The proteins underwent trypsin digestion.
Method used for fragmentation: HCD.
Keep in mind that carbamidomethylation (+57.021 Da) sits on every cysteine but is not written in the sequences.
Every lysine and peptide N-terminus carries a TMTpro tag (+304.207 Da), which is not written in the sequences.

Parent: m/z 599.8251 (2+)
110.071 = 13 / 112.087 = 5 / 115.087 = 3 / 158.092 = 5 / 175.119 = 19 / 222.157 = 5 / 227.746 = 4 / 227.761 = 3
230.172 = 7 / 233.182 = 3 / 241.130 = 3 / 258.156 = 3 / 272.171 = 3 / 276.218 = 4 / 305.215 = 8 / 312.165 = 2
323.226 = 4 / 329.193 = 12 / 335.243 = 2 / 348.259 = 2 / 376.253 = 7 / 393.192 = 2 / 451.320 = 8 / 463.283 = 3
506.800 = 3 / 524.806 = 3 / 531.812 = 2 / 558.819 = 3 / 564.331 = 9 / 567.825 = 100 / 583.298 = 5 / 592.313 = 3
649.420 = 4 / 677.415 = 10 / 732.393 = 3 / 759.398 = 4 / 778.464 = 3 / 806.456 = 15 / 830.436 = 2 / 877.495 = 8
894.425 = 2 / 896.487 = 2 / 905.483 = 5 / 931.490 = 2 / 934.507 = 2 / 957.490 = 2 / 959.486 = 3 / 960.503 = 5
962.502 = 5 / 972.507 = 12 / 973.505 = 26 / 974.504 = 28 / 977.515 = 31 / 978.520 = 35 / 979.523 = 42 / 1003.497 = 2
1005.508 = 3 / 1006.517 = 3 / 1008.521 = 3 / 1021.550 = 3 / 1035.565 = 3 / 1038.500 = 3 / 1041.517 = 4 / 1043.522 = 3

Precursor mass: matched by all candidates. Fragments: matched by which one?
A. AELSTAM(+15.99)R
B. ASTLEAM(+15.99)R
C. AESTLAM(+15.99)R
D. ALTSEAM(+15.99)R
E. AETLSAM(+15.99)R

Choice B (ASTLEAM(+15.99)R). b and y ions with a match: 5 for A, 8 for B, 5 for C, 6 for D and 5 for E.

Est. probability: 0.99
Peaks accounted for: 175.119 (y1 +R) | 393.192 (y3 +AM(+15.99)) | 376.253 (b1 +A) | 463.283 (b2 +S) | 564.331 (b3 +T) | 677.415 (b4 +L) | 806.456 (b5 +E) | 877.495 (b6 +A) | 158.092 (y1-NH3) | 258.156 (y2-CH4SO) | 329.193 (y3-CH4SO) | 759.398 (y7-CH4SO) | 1006.517 (b7-H2O) | 348.259 (a1) | 649.420 (a4) | 778.464 (a5) | 567.825 (prec-CH4SO(2+)) | 112.087 (R-NH3 immonium) | 305.215 (intact tag)